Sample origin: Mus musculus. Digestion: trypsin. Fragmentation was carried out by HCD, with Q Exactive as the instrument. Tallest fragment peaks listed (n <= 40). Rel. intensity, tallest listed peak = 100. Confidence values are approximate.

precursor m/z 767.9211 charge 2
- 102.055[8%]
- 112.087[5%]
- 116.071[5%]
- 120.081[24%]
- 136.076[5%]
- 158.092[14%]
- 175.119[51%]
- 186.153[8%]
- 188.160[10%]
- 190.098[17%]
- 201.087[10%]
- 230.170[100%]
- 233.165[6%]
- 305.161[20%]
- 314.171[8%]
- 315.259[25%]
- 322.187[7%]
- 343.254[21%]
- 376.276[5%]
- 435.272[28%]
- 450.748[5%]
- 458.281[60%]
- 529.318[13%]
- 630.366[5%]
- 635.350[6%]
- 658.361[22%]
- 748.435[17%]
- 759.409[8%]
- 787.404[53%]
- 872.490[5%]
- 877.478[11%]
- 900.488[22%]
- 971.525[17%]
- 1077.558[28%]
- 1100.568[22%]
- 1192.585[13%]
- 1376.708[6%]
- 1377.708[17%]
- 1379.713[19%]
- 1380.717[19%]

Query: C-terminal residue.
Arginine, i.e. R.

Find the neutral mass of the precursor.
Taking the proton mass 1.00728 off the m/z and then multiplying by 2 gives 1533.828 Da.

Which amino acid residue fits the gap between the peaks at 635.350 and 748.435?
Spacing 113.085 -> leucine or isoleucine (L/I), residue mass 113.084.

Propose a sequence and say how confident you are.
[TMT6plex]-IDAEELAEIFR
ID confidence: very high, 99%

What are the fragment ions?
175.119 y1+, 322.187 y2+, 435.272 y3+, 635.350 y5+, 748.435 y6+, 877.478 y7+, 1077.558 y9+, 1192.585 y10+, 343.254 b1+, 458.281 b2+, 529.318 b3+, 658.361 b4+, 787.404 b5+, 900.488 b6+, 971.525 b7+, 1100.568 b8+, 158.092 y1-NH3+, 305.161 y2-NH3+, 315.259 a1+, 630.366 a4+, 872.490 a6+, 759.409 prec-NH3++, 201.087 int(AE), 314.171 int(ELA), 102.055 Imm-E, 112.087 Imm-R-NH3, 120.081 Imm-F, 230.170 intact tag

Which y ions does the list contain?
y1, y2, y3, y5, y6, y7, y9 and y10.